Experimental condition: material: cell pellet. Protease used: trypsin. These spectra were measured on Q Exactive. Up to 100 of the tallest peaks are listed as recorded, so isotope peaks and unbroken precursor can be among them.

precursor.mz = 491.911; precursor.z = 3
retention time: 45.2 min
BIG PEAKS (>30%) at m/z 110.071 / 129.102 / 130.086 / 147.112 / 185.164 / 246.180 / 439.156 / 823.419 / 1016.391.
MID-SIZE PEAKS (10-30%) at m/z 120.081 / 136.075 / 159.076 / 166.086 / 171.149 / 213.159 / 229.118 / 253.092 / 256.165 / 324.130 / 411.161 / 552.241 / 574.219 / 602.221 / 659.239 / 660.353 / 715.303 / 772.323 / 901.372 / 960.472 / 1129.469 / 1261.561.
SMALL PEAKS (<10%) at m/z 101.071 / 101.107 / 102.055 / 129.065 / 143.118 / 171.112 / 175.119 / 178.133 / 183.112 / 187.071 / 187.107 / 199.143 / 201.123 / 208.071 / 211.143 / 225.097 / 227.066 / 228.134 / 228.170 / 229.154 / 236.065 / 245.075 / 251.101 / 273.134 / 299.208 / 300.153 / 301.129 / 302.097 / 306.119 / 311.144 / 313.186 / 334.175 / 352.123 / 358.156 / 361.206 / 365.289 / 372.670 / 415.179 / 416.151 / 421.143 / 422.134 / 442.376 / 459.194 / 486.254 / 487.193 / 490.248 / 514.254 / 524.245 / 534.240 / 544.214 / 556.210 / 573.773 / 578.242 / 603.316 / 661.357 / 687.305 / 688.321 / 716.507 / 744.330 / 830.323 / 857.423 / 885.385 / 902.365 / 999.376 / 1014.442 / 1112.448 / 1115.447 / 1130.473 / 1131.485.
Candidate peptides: {"VLDADHYGLEDVK": "99%"}
Explained intensity: 67%
Bonds covered: 9 of 12
Residues whose order the peaks leave open: V1-L2, A4-D5, G8-L9
Annotated peaks: 101.107 (K immonium) | 102.055 (E immonium) | 110.071 (H immonium) | 129.102 (y1-H2O) | 130.086 (y1-NH3) | 136.075 (Y immonium) | 143.118 (int. GL-CO) | 147.112 (y1) | 159.076 (int. DA-CO) | 171.112 (int. GL) | 185.164 (a2) | 187.071 (int. DA) | 201.123 (int. LD-CO) | 213.159 (b2) | 225.097 (int. DH-CO) | 227.066 (int. ED-H2O) | 228.170 (y2-H2O) | 229.118 (int. LD) | 229.154 (y2-NH3) | 245.075 (int. ED) | 246.180 (y2) | 253.092 (int. DH) | 273.134 (int. HY-CO) | 300.153 (int. LDA) | 301.129 (int. HY) | 302.097 (int. DAD) | 324.130 (int. ADH) | 334.175 (int. YGL) | 361.206 (y3) | 415.179 (int. LDAD) | 416.151 (int. DHY) | 439.156 (int. DADH) | 486.254 (a5) | 487.193 (int. ADHY) | 490.248 (y4) | 514.254 (b5) | 573.773 (y10++) | 660.353 (y6) | 661.357 (y6 13C) | 823.419 (y7) | 960.472 (y8) | 1261.561 (y11)